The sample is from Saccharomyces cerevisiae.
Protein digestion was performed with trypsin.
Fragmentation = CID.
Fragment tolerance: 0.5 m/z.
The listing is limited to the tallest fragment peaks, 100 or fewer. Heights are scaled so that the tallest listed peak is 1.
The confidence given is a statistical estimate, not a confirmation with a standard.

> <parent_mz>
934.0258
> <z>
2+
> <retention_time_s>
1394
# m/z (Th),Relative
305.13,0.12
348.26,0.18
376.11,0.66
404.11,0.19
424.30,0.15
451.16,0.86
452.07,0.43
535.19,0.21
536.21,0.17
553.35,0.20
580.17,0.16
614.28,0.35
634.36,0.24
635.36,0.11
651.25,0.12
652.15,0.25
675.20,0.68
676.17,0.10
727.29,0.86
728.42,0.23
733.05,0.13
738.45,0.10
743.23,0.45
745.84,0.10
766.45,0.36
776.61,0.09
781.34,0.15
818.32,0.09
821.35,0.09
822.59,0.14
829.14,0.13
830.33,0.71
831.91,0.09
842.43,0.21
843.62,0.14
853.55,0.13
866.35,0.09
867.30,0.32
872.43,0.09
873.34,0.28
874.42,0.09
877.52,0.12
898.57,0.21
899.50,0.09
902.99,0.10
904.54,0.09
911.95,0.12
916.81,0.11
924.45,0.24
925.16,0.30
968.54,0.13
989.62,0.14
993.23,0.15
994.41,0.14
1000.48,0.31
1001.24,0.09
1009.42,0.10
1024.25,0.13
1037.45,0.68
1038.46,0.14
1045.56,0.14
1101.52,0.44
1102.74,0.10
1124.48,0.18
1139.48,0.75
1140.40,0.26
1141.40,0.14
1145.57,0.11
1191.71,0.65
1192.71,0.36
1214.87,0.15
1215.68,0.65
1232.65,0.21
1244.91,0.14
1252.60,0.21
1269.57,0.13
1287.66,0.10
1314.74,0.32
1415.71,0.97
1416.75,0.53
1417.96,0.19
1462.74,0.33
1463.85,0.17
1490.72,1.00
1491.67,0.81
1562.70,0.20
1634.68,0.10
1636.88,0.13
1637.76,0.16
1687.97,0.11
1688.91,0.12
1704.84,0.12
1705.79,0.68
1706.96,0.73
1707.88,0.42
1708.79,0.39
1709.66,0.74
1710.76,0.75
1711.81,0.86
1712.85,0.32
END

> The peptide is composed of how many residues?
Its length is 11 residues.

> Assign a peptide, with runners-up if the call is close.
(+304.21)-FTVNTGISYEK(+304.21)
Confidence in the match: firm
Not ruled out: none in contention

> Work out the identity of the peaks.
ion	m/z
y1	451.16
y2	580.17
y3	743.23
y4	830.33
y6	1000.48
y7	1101.52
y8	1215.68
y9	1314.74
y10	1415.71
b2	553.35
b3	652.15
b4	766.45
b5	867.30
b6	924.45
b7	1037.45
b8	1124.48
b9	1287.66
b2-18	535.19
b3-18	634.36
b9-18	1269.57
a1	424.30
a4	738.45
precursor-18^2	925.16
b3-18 13C	635.36
b7 13C	1038.46
y10 13C	1416.75

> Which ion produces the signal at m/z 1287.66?
At m/z 1287.66: b9, corresponding to the first 9 residues (FTVNTGISY), charge 1+.

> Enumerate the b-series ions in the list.
b2, b3, b4, b5, b6, b7, b8 and b9.